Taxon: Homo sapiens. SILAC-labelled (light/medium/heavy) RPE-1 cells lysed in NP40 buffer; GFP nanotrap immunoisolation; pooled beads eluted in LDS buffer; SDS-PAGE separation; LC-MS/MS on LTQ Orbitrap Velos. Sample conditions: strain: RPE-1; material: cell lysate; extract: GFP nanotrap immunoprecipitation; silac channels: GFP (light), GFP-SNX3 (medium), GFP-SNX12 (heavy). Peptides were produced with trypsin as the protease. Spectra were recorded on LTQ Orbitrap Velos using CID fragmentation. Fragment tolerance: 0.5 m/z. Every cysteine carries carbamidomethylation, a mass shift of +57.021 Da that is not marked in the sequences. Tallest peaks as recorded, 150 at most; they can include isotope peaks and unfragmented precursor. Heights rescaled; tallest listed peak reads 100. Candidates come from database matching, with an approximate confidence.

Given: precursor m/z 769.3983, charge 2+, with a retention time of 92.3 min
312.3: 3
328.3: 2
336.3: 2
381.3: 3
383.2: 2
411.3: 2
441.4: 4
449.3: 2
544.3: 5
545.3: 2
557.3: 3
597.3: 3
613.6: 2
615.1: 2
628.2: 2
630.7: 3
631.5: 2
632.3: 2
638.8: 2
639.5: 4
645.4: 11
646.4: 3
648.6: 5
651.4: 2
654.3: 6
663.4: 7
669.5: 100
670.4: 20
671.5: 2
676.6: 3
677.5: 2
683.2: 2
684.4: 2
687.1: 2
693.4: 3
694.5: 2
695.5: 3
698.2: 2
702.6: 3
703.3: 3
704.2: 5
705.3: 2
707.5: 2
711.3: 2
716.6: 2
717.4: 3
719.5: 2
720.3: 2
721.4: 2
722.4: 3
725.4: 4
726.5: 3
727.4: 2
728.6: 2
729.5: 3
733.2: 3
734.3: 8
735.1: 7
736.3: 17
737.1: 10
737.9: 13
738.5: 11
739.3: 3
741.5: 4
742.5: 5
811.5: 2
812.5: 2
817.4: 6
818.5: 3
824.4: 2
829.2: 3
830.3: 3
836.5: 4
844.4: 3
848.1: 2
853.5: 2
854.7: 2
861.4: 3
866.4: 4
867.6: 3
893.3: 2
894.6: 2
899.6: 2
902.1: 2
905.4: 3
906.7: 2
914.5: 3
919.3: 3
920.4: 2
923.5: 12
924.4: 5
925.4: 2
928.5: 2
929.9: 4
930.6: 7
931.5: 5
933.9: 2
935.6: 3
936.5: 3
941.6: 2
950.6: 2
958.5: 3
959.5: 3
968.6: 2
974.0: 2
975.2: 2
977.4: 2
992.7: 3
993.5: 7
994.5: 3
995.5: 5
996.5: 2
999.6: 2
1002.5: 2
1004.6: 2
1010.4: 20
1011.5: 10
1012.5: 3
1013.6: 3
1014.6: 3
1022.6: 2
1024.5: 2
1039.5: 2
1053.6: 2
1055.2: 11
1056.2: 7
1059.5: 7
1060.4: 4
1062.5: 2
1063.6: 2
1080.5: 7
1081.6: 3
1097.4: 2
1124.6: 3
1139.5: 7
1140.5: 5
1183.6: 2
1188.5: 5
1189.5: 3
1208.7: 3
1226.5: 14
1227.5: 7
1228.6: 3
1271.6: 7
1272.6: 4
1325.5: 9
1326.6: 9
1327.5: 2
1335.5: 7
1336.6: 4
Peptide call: LVVSESYDTYISR[+6.0201], probability 99%
Modifications: a heavy SILAC label on R13; Calculated mass: 1536.7767 Da; Precursor error: +3.5 ppm; Matched intensity: 17%; Cleavages seen: 6 of 12; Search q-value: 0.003; From protein: Ubiquitin-associated and SH3 domain-containing protein B (UBASH3B, Q8TF42); Taxon: Homo sapiens
Fragment matches: y4 at 544.3, y5 at 645.4, y7 at 923.5, y8 at 1010.4, y10 at 1226.5, y11 at 1325.5, b3 at 312.3, b8 at 893.3, y7-H2O at 905.4, b6-H2O at 597.3, y4 isotope at 545.3, y5 isotope at 646.4, y7 isotope at 924.4, y8 isotope at 1011.5, y10 isotope at 1227.5, y11 isotope at 1326.6